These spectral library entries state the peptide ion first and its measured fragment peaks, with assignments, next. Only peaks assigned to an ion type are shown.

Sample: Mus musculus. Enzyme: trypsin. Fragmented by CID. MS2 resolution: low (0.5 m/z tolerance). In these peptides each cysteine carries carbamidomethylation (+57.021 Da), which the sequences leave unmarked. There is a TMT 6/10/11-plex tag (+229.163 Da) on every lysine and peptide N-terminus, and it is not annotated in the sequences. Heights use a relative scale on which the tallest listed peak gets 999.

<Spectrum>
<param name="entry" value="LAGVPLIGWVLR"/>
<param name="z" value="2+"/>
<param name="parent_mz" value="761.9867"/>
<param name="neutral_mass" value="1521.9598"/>
<mzs>315.31 343.21 386.23 414.31 471.25 472.20 542.29 570.29 571.27 630.24 743.26 752.88 780.32 781.30 893.43 936.48 950.47 951.65 953.56 1052.48 1109.69 1136.59 1180.79 1235.58 1348.83</mzs>
<intensities>76 169 23 142 273 20 185 586 38 66 28 81 81 16 105 22 125 14 999 48 294 52 474 53 89</intensities>
<ann>"a1" "b1" "a2" "b2" "b3" "b3+i" "a4" "b4" "b4+i" "y5" "y6" "prec-18^2" "b6" "b6+i" "b7" "y8-17" "b8" "b8+i" "y8" "y9" "y10" "b9" "y11" "b10" "b11"</ann>
</Spectrum>
Certainty: firm, 99%

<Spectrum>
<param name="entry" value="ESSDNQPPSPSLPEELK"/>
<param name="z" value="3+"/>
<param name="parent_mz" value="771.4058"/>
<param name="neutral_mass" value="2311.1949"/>
<mzs>376.30 422.83 479.24 489.23 571.51 586.38 712.17 725.76 734.99 844.36 845.36 890.31 1141.59 1171.47 1172.47 1468.56 1469.70</mzs>
<intensities>45 122 30 45 300 88 999 198 133 360 173 510 88 107 59 44 44</intensities>
<ann>"y1" "y5^2" "y6^2" "y2" "y8^2" "b9^2" "y11^2" "b12-18^2" "b12^2" "y5" "y5+i" "b6" "y8" "b9" "b9+i" "b12" "b12+i"</ann>
</Spectrum>
Certainty: firm, 99%

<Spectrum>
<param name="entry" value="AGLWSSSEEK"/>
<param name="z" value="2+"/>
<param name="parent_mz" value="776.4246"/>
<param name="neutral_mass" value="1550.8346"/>
<mzs>301.18 358.18 376.25 443.26 471.16 505.25 532.25 634.34 657.27 721.30 744.29 745.15 767.45 808.31 831.31 895.28 918.30 1029.29 1047.34 1048.49 1081.64 1176.36 1194.39 1251.70</mzs>
<intensities>154 141 223 211 354 301 264 96 546 117 352 130 999 340 95 603 126 84 271 60 686 381 350 399</intensities>
<ann>"b1" "b2 or y1-18" "y1" "a3" "b3" "y2" "y7-18^2" "y3" "b4" "y4" "b5" "b5+i" "prec-18^2" "y5" "b6" "y6" "b7" "b8-18" "b8" "b8+i" "y7" "b9" "y8" "y9"</ann>
</Spectrum>
Certainty: firm, 99%

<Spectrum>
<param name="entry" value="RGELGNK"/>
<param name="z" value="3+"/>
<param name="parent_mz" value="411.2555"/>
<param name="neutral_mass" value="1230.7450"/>
<mzs>286.68 376.20 377.21 405.36 429.16 490.31 491.43 530.17 547.24 548.31 555.15 556.17 660.25</mzs>
<intensities>355 468 51 999 393 201 44 247 321 84 284 73 120</intensities>
<ann>"b3^2" "y1" "y1+i" "prec-18^3" "b6^2" "y2" "y2+i" "y3-17" "y3" "y3+i" "b3-17" "b3-17+i" "y4"</ann>
</Spectrum>
Certainty: good, 90%